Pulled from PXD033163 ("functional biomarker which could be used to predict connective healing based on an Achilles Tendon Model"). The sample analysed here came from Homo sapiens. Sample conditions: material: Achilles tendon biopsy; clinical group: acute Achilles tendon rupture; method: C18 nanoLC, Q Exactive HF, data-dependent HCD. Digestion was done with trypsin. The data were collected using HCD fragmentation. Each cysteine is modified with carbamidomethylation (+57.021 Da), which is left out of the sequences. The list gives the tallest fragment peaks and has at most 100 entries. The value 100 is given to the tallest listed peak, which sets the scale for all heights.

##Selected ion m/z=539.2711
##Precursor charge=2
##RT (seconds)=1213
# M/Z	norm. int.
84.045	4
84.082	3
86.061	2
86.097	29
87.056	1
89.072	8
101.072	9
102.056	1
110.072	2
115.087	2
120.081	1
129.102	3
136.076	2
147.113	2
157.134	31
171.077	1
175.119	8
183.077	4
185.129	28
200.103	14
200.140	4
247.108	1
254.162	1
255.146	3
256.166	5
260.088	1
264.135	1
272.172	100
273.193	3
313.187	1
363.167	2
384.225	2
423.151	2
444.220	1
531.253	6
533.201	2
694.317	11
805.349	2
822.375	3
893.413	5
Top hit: ALAQYSGDPR [very strong]
Modified residues: none
Error: +2.4 ppm
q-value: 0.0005
Organism: Homo sapiens
Observed mass: 1076.528 Da
Termini: one end was not made by the enzyme
Residues whose order the peaks leave open: A1-L2, G7-D8
Peak identities: imm Q-NH3 at 84.045, imm L/I at 86.097, imm Q at 101.072, imm Y at 136.076, a2+ at 157.134, y1+ at 175.119, b2+ at 185.129, AQ internal at 200.103, y2-H2O+ at 254.162, y2-NH3+ at 255.146, b3+ at 256.166, SGD internal at 260.088, y2+ at 272.172, LAQ internal at 313.187, AQY internal at 363.167, b4+ at 384.225, YSGD internal at 423.151, y4+ at 444.220, y5+ at 531.253, y6+ at 694.317, y7-NH3+ at 805.349, y7+ at 822.375, y8+ at 893.413